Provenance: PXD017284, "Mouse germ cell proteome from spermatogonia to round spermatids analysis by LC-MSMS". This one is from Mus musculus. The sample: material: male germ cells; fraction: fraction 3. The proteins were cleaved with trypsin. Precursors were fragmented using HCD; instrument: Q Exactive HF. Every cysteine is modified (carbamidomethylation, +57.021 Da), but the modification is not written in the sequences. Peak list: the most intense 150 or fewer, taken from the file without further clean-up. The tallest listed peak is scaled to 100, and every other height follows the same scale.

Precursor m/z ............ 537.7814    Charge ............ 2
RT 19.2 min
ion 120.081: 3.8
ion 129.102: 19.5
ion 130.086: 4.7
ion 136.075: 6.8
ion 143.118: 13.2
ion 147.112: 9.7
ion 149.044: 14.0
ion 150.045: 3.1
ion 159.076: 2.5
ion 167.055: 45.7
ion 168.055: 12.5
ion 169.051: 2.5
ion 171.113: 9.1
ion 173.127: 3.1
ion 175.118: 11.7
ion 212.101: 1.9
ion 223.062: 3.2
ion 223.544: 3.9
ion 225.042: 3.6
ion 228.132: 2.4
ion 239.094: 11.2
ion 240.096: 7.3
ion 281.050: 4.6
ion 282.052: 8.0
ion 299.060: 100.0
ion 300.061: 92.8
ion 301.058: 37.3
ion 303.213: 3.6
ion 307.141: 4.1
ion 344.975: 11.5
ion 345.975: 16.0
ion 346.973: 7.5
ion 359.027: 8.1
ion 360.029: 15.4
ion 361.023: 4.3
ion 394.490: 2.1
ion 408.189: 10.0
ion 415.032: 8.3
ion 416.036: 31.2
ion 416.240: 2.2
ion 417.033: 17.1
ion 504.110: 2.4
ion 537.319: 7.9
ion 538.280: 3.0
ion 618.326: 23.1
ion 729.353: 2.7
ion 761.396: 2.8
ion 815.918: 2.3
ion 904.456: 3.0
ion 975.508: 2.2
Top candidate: VAGTQPITCK
Reliability: 99%
PTMs: only the fixed ones; Formula: C45H79N13O15S; Calculated monoisotopic mass: 1073.5539 Da; Precursor error: -5.3 ppm; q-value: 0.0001; Source protein: Myosin light chain kinase, smooth muscle (Mylk, Q6PDN3); Protein's organism: Mus musculus; Neutral mass: 1073.548 Da
Peaks accounted for:
618.326: y5
129.102: y1-H2O
143.118: a2
408.189: y3
147.112: y1
171.113: b2
130.086: y1-NH3
307.141: y2
904.456: y8
729.353: y6-NH3
228.132: b3